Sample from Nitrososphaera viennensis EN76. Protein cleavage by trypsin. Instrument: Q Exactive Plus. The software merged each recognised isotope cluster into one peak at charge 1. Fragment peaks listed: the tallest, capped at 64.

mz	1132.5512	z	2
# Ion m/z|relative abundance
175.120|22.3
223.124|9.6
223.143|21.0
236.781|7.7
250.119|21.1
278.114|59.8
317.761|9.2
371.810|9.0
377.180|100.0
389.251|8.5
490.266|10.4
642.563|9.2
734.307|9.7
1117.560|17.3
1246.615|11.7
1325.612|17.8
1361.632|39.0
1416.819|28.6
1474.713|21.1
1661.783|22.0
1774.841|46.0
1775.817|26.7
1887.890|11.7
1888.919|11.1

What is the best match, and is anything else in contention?
NYVINWIDEGLQEWDITR, probability 99%

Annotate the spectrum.
175.120 y1
250.119 a2
278.114 b2
377.180 b3
389.251 y3
490.266 b4
1117.560 y9
1246.615 y10
1361.632 y11
1474.713 y12
1774.841 y14
1887.890 y15

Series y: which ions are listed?
y1, y3, y9, y10, y11, y12, y14 and y15.

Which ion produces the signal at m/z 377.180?
Peak at m/z 377.180, assigned b3: the first 3 residues (NYV), charge 1+.

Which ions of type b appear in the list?
b2, b3 and b4.